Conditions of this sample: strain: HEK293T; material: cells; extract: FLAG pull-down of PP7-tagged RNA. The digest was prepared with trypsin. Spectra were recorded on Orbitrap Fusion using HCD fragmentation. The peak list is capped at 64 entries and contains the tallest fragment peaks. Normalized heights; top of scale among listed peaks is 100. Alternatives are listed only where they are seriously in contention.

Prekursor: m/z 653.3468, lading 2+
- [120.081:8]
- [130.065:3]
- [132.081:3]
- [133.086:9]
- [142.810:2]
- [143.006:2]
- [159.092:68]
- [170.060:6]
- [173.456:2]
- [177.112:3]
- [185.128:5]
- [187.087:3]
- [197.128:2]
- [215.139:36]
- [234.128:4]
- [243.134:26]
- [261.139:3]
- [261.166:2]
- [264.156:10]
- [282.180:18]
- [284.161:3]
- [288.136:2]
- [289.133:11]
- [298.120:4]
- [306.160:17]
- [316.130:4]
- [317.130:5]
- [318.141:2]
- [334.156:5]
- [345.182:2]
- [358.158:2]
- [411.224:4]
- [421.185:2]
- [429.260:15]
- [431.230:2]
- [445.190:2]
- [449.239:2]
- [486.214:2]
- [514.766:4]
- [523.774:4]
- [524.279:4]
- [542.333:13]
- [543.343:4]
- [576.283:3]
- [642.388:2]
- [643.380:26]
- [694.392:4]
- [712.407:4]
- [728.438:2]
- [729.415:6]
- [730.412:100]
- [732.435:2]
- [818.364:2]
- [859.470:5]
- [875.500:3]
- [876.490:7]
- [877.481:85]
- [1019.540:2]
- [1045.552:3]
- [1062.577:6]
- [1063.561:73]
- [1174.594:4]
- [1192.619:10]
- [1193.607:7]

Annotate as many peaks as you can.
y1 +R[+10.0083] = 185.128 | y2 +P = 282.180 | y4 +LF = 542.333 | y5 +T = 643.380 | y6 +S = 730.412 | y7 +F = 877.481 | y8 +W = 1063.561 | b2 +LE = 243.134 | b4 +WF = 576.283 | y6-H2O = 712.407 | y7-H2O = 859.470 | y8-H2O = 1045.552 | y8-NH3 2+ = 523.774 | y9-H2O = 1174.594 | a2 = 215.139 | int(EW-CO) = 288.136 | int(EW-H2O) = 298.120 | int(WF-CO) = 306.160 | int(EW) = 316.130 | int(WF) = 334.156 | int(WFS) = 421.185 | int(FSTL) = 449.239 | Imm-F = 120.081 | Imm-W = 159.092 | y8-NH3 2+ iso1 = 524.279

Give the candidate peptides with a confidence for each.
LEWFSTLFPR[+10.0083]
How sure: 99%

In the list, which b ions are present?
b2 and b4.

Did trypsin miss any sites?
No.